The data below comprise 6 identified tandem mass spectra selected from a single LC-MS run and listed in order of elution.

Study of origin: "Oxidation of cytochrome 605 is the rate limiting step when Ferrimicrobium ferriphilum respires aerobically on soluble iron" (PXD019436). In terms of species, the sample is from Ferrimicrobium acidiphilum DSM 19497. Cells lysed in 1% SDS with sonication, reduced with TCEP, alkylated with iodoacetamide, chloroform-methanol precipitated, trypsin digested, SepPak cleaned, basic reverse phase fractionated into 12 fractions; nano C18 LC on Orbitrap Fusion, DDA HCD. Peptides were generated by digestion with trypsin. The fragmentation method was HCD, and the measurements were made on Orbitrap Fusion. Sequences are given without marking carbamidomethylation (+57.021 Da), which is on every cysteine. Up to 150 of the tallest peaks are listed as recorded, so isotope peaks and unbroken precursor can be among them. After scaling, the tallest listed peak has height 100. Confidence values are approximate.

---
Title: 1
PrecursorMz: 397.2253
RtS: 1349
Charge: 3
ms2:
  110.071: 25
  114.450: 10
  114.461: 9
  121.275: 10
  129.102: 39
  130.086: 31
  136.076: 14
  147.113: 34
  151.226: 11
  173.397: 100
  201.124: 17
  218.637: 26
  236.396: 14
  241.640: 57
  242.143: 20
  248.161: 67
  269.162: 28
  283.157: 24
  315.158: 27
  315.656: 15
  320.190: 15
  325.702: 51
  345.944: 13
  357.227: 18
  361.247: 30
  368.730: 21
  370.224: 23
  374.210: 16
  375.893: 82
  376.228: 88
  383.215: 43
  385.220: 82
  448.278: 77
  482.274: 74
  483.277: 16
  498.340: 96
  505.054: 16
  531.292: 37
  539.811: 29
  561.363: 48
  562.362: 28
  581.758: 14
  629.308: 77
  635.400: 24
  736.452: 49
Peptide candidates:
#1 VREPM[Oxidation]ISLTK, probability 99%
Fragment ions: y1-H2O+ = 129.10, y1-NH3+ = 130.09, y1+ = 147.11, b4++ = 241.64, b4++ iso1 = 242.14, y2+ = 248.16, b5++ = 315.16, a3+ = 357.23, y3+ = 361.25, precursor-CH4SO+++ = 375.89, precursor-CH4SO+++ iso1 = 376.23, b3+ = 385.22, y4+ = 448.28, b4+ = 482.27, b4+ iso1 = 483.28, y5+ = 561.36, y5+ iso1 = 562.36, b5+ = 629.31

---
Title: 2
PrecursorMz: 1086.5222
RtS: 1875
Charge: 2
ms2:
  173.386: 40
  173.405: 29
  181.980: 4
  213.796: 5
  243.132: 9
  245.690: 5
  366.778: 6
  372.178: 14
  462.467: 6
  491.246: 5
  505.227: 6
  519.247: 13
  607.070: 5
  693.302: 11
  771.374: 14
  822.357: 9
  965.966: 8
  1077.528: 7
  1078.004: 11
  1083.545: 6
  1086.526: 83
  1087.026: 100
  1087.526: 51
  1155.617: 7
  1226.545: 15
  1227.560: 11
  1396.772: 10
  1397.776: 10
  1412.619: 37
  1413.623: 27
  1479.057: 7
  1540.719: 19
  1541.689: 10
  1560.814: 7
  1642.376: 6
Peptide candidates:
#1 IEEFLKGEGFTVESTGDADK, probability 90%
Fragment ions: b2+ = 243.13, b3+ = 372.18, y5+ = 505.23, b4+ = 519.25, y7+ = 693.30, y8+ = 822.36, precursor-H2O++ = 1077.53, precursor-NH3++ = 1078.00, precursor++ = 1086.53, precursor++ iso1 = 1087.03, precursor++ iso2 = 1087.53, y12+ = 1226.55, y14+ = 1412.62, y14+ iso1 = 1413.62, y15+ = 1540.72

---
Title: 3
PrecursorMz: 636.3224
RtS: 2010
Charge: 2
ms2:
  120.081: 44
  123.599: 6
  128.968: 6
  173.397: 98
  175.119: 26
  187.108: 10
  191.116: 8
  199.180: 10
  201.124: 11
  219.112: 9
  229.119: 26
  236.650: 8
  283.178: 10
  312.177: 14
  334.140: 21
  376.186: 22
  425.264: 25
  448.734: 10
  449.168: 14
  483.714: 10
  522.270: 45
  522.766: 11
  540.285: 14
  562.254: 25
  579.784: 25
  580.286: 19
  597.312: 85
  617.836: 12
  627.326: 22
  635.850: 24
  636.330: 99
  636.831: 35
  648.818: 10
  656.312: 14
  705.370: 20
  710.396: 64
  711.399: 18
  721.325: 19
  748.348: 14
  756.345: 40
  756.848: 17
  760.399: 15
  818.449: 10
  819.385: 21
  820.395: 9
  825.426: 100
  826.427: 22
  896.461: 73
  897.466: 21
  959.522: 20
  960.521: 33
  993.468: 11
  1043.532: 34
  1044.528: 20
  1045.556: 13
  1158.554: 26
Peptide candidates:
#1 LDFADLGDLHR, probability 99%
Fragment ions: Imm-F = 120.08, y1+ = 175.12, a2+ = 201.12, int FA = 219.11, b2+ = 229.12, y2+ = 312.18, int DFA = 334.14, b3+ = 376.19, y3+ = 425.26, y8++ = 448.73, int DFAD = 449.17, y9++ = 522.27, y4+ = 540.29, b5+ = 562.25, y10++ = 579.78, y10++ iso1 = 580.29, y5+ = 597.31, precursor-H2O++ = 627.33, y6+ = 710.40, y6+ iso1 = 711.40, y7+ = 825.43, y7+ iso1 = 826.43, y8+ = 896.46, y8+ iso1 = 897.47, y9+ = 1043.53, y9+ iso1 = 1044.53, y10+ = 1158.55

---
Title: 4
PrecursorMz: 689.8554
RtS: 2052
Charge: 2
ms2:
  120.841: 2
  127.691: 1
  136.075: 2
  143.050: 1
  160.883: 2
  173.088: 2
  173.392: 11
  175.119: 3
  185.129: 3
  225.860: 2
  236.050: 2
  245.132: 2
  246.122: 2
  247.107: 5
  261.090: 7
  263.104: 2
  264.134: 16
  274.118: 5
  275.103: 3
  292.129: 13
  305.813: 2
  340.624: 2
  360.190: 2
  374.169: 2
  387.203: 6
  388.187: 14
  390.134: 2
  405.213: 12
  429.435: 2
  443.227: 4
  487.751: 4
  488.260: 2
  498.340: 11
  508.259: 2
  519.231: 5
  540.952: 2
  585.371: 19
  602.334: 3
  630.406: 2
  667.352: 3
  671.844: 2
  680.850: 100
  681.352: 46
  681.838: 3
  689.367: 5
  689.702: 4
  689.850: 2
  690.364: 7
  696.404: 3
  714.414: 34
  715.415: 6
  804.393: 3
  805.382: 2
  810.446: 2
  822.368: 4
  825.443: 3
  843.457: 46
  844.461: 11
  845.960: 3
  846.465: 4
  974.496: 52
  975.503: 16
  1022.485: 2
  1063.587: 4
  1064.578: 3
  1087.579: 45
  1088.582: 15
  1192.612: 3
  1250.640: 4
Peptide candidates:
#1 QYLMEESPLLR, probability 99%
Fragment ions: Imm-Y = 136.08, y1+ = 175.12, int LM = 245.13, int ME = 261.09, a2+ = 264.13, b2-H2O+ = 274.12, b2-NH3+ = 275.10, b2+ = 292.13, b3-H2O+ = 387.20, b3-NH3+ = 388.19, int MEE = 390.13, b3+ = 405.21, y8++ = 487.75, y4+ = 498.34, b4-NH3+ = 519.23, y5+ = 585.37, precursor-H2O++ = 680.85, precursor-H2O++ iso1 = 681.35, precursor++ = 689.85, y6-H2O+ = 696.40, y6+ = 714.41, y6+ iso1 = 715.42, y7-H2O+ = 825.44, y7+ = 843.46, y7+ iso1 = 844.46, y8+ = 974.50, y8+ iso1 = 975.50, y9+ = 1087.58, y9+ iso1 = 1088.58, y10+ = 1250.64

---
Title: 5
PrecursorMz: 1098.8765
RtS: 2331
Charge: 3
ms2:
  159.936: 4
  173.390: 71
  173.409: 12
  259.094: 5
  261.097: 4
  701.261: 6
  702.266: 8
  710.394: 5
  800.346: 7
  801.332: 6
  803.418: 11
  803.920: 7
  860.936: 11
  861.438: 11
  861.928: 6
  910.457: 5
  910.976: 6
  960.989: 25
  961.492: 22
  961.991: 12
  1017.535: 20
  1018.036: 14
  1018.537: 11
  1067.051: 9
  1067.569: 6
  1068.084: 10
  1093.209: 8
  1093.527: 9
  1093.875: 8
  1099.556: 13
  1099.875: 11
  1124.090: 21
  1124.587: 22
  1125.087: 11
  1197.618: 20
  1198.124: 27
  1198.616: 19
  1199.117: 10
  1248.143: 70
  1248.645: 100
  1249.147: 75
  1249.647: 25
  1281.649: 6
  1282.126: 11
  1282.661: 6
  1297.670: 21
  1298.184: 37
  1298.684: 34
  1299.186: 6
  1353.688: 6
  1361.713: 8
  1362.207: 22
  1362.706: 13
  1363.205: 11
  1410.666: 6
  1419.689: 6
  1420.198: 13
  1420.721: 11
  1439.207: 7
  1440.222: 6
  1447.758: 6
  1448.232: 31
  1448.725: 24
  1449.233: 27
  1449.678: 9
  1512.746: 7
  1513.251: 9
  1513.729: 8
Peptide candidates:
#1 AAEEGDQVTFNVITVDGEREDVVTPYLTAR, probability 90%
Fragment ions: int EE = 259.09, b7+ = 701.26, y12++ = 710.39, b8+ = 800.35, y14++ = 803.42, y14++ iso1 = 803.92, y15++ = 860.94, y15++ iso1 = 861.44, y16++ = 910.46, y17++ = 960.99, y17++ iso1 = 961.49, y17++ iso2 = 961.99, y18++ = 1017.54, y18++ iso1 = 1018.04, y18++ iso2 = 1018.54, y19++ = 1067.05, precursor-NH3+++ = 1093.21, y20++ = 1124.09, y20++ iso1 = 1124.59, y20++ iso2 = 1125.09, y21++ = 1197.62, y21++ iso1 = 1198.12, y21++ iso2 = 1198.62, y21++ iso3 = 1199.12, y22++ = 1248.14, y22++ iso1 = 1248.65, y22++ iso2 = 1249.15, y22++ iso3 = 1249.65, y23++ = 1297.67, y24++ = 1361.71, y24++ iso1 = 1362.21, y24++ iso2 = 1362.71, y24++ iso3 = 1363.21, y26-NH3++ = 1439.21, y26++ = 1447.76

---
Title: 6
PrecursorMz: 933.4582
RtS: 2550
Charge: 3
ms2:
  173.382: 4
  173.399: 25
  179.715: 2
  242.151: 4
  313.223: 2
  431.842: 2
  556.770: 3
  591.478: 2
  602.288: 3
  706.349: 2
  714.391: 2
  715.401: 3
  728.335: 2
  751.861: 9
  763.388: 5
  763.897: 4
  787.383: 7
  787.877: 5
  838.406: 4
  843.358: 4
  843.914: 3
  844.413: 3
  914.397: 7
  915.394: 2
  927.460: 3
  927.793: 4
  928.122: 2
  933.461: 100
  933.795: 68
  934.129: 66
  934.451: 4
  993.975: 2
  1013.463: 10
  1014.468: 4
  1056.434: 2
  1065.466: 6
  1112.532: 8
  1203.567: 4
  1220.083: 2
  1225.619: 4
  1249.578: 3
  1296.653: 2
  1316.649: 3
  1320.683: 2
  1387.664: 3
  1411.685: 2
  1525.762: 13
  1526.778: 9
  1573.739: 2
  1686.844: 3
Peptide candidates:
#1 NALRLEDFDELADALVVADHDDSVR, probability 90%
Fragment ions: y10++ = 556.77, b10++ = 602.29, y13++ = 706.35, y6+ = 728.34, b13++ = 751.86, b14++ = 787.38, y7+ = 843.36, b15++ = 843.91, b15++ iso1 = 844.41, y8+ = 914.40, y8+ iso1 = 915.39, precursor-H2O+++ = 927.46, precursor-H2O+++ iso1 = 927.79, precursor-H2O+++ iso2 = 928.12, precursor+++ = 933.46, precursor+++ iso1 = 933.80, precursor+++ iso2 = 934.13, y18++ = 993.98, y9+ = 1013.46, y9+ iso1 = 1014.47, y10+ = 1112.53, b10+ = 1203.57, y11+ = 1225.62, y12+ = 1296.65, b11+ = 1316.65, y13+ = 1411.69, b14+ = 1573.74, b15+ = 1686.84